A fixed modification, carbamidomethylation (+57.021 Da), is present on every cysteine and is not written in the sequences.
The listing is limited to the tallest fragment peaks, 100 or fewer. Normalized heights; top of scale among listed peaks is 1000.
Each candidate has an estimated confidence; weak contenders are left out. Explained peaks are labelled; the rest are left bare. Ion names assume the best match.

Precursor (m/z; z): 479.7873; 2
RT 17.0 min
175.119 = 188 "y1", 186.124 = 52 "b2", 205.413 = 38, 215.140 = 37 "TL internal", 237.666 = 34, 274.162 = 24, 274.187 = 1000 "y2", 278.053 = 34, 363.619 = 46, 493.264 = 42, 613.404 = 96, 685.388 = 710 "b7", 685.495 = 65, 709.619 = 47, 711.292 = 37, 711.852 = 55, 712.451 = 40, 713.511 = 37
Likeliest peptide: GKTLGDLVR
Confidence: 0.65
Other candidates: -
Measured neutral mass: 957.560 Da

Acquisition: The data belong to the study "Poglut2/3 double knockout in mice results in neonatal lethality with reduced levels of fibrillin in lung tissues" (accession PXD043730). The specimen is from Mus musculus. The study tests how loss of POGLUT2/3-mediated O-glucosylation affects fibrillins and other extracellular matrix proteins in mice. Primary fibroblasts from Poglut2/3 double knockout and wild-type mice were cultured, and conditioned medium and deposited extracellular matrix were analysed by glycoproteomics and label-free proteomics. Digestion was done with trypsin. Spectra were acquired by HCD fragmentation; the instrument was Q Exactive.